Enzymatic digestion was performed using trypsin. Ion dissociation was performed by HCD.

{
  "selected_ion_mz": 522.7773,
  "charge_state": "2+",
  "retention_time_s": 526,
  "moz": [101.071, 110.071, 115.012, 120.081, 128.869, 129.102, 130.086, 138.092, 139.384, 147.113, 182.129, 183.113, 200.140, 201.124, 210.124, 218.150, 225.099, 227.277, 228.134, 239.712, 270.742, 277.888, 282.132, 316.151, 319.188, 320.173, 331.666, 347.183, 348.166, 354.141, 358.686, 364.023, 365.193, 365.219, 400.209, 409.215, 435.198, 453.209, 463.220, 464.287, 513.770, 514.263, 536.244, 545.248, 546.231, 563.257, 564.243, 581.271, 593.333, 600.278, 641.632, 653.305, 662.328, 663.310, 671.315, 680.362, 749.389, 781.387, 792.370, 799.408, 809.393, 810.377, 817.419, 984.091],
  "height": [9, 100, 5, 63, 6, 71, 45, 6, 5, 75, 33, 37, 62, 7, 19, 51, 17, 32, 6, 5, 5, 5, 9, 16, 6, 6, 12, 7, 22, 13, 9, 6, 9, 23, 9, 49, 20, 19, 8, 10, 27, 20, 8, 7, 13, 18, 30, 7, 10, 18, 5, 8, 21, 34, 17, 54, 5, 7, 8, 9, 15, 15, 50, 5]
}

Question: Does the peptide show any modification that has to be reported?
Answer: No modifications to list.

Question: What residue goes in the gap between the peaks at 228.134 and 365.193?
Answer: A gap of 137.059 fits histidine (H), residue mass 137.059.

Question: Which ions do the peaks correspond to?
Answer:
y1 +K 147.113
y2 +A 218.150
y3 +F 365.219
y4 +V 464.287
y5 +E 593.333
y6 +S 680.362
y7 +H 817.419
y7++ 409.215
b2 +QV 228.134
b3 +H 365.193
b5 +SE 581.271
y1-H2O 129.102
y1-NH3 130.086
y2-NH3 201.124
y7-H2O 799.408
y7-H2O++ 400.209
b2-H2O 210.124
b3-H2O 347.183
b3-NH3 348.166
b4-NH3 435.198
b5-H2O 563.257
b5-NH3 564.243
b5-H2O++ 282.132
b6-H2O 662.328
b6-NH3 663.310
b6-H2O++ 331.666
b7-H2O 809.393
b7-NH3 810.377
a1 101.071
a2 200.140
precursor-H2O++ 513.770
precursor-NH3++ 514.263
internal HS 225.099
internal SEV 316.151
internal HSE 354.141
internal VHSE 453.209
internal SEVF 463.220
H immonium 110.071
F immonium 120.081

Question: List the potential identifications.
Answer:
1) QVHSEVFAK, near certain, 99%

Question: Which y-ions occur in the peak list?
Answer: y1, y2, y3, y4, y5, y6 and y7.

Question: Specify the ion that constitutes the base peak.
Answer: The ion observed at m/z 110.071 is H immonium. It represents the immonium ion of histidine.

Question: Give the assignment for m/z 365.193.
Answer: It is b3 at m/z 365.193: the first 3 residues (QVH), charge 1+.

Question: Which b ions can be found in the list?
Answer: b2, b3 and b5.